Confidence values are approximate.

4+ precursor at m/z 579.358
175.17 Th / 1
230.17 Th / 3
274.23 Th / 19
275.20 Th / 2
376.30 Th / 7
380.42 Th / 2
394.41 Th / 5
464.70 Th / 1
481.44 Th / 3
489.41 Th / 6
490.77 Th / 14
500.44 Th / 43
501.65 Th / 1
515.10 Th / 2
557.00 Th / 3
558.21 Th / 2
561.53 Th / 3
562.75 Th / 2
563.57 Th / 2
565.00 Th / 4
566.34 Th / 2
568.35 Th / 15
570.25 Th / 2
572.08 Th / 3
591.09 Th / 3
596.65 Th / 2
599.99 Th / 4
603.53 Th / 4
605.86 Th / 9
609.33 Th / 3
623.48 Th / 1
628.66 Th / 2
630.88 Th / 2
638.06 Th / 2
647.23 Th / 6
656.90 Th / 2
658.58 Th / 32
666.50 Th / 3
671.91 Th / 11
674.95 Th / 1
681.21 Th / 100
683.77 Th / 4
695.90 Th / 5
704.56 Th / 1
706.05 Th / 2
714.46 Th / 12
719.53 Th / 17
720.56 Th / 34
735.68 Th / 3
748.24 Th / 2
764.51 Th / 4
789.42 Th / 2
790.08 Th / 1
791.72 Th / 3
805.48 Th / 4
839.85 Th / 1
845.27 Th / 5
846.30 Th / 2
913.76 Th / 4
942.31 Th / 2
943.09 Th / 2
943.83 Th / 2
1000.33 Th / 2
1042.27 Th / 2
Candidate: [TMT6plex]-ISK[TMT6plex]PDLK[TMT6plex]PFTPEVR
P(correct): 99%
Next best: n/a
Modifications: a TMT 6/10/11-plex tag on the N-terminus, a TMT 6/10/11-plex tag on K3 and a TMT 6/10/11-plex tag on K7
Chemical formula: C99[13C]12H183N22[15N]3O27
Calculated monoisotopic mass: 2313.4029 Da
Matched intensity: 54%
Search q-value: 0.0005
Protein: Microtubule-associated protein 1A (MAP1A, P78559)
Residues: 459-472
Species: Homo sapiens
Order not shown by the fragments: I1-K3, P4-D5, P8-T10, P11-E12
Interpreted peaks: 274.23 (y2) | 500.44 (y4) | 658.58 (y9 2+) | 764.51 (y11 2+) | 394.41 (b3 2+) | 557.00 (b6 2+) | 735.68 (b7 2+) | 490.77 (b7 3+) | 605.86 (b10 3+) | 681.21 (b12 3+) | 714.46 (b13 3+)

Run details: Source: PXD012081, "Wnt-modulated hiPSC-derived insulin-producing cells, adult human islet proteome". The sample comes from Homo sapiens. Recorded for this sample: run type: fraction series; material: hiPSC-derived pancreatic endocrine cells and adult pancreatic islets (mixed in TMT pool); extract: basic pH reversed-phase peptide fraction. The digestion used trypsin. Data were collected with CID fragmentation on Orbitrap Fusion. The fragment scans are low resolution (about ±0.5 m/z).